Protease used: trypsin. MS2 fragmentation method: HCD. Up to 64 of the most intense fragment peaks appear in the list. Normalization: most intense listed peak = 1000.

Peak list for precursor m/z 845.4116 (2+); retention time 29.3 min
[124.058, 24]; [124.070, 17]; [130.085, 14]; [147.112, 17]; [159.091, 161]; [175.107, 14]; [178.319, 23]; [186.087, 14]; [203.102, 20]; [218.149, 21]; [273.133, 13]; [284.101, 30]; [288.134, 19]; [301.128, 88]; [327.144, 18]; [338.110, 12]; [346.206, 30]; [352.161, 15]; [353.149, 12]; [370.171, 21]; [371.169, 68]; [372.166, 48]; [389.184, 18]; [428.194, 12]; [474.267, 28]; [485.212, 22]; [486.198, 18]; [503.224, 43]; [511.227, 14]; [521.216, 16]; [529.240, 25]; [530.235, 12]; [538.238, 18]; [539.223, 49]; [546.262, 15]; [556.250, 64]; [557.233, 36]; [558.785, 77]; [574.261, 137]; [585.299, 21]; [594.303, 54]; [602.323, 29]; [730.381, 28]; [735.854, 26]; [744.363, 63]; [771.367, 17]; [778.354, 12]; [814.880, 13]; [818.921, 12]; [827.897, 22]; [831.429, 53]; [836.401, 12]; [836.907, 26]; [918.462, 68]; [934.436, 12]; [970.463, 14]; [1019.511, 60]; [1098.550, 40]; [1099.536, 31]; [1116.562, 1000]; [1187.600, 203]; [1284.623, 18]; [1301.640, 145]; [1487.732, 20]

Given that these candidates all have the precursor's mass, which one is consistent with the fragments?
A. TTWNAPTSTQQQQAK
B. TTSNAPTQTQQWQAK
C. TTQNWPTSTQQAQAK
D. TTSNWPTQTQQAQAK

A - TTWNAPTSTQQQQAK. Matched b and y ions: 20 for A, 6 for B, 6 for C and 6 for D.

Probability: 0.99
Fragment annotation:
ion	m/z
y1-NH3	130.085
y1	147.112
Imm-W	159.091
a2	175.107
internal-NA	186.087
b2	203.102
y2	218.149
internal-WN-CO	273.133
internal-TW	288.134
internal-WN	301.128
y3	346.206
b3-H2O	371.169
internal-WNA	372.166
b3	389.184
y4	474.267
b4-H2O	485.212
b4-NH3	486.198
b4	503.224
a5	546.262
b5-H2O	556.250
b5-NH3	557.233
y10++	558.785
b5	574.261
y5-NH3	585.299
y11++	594.303
y5	602.323
y6	730.381
y13-NH3++	735.854
y13++	744.363
y7	831.429
precursor-H2O++	836.401
precursor-NH3++	836.907
y8	918.462
y9	1019.511
y10-H2O	1098.550
y10-NH3	1099.536
y10	1116.562
y11	1187.600
y12-NH3	1284.623
y12	1301.640
y13	1487.732